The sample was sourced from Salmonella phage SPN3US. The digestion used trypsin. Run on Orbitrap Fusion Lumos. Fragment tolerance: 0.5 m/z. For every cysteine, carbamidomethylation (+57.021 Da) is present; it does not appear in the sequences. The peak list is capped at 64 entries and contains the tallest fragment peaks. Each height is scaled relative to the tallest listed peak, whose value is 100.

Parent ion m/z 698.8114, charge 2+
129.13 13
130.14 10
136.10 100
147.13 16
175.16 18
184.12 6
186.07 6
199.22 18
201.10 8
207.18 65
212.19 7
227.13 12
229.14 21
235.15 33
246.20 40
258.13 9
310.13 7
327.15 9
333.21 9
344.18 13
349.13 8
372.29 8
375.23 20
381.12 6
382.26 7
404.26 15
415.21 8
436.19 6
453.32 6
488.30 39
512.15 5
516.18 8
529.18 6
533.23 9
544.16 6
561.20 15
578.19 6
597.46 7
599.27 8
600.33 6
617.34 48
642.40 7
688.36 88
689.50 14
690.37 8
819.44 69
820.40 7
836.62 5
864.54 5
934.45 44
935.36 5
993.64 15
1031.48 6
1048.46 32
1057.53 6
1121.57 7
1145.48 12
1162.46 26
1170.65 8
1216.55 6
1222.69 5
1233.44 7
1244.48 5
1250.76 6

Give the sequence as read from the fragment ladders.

The neutral mass calculated from the precursor m/z 698.8114 and charge 2+ is 1395.608 Da.

y ions in order from the C-terminus, measured from water plus a proton (19.018):
y1 175.16: +156.14 = R
y2 246.20: +71.04 = A
y3 375.23: +129.03 = E
y4 488.30: +113.07 = L/I
y5 617.34: +129.04 = E
y6 688.36: +71.02 = A
y7 819.44: +131.08 = M
y8 934.45: +115.01 = D
y9 1048.46: +114.01 = N
y10 1162.46: +114.00 = N
y11 1233.44: +70.98 = A
Between the last y ion and the whole peptide (MH+): 163.18 = Y

The b-ion series, read from the N-terminus, with a start of 1.007 (one proton):
b2 235.15: +234.14 = a gap that fits A + Y, or F + S, or H + P, or M(+15.99) + S (order open)
b3 349.13: +113.98 = N
b5 578.19: +229.06 = a gap that fits D + N, or K/Q + T (order open)

The peptide that matches is YANNDMAELEAR, with a calculated mass of 1395.609 Da. Telling L from I takes more than these masses.

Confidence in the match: confident
Marked peaks: 688.36 -> y6+; 819.44 -> y7+; 207.18 -> a2+; 617.34 -> y5+; 934.45 -> y8+; 246.20 -> y2+; 488.30 -> y4+; 235.15 -> b2+; 1048.46 -> y9+; 1162.46 -> y10+; 229.14 -> y2-NH3+; 375.23 -> y3+; 175.16 -> y1+; 561.20 -> b5-NH3+; 689.50 -> y6+ 13C; 1145.48 -> y10-NH3+; 599.27 -> y5-H2O+; 349.13 -> b3+; 1233.44 -> y11+; 820.40 -> y7+ 13C; 1031.48 -> y9-NH3+; 578.19 -> b5+; 1216.55 -> y11-NH3+; 935.36 -> y8+ 13C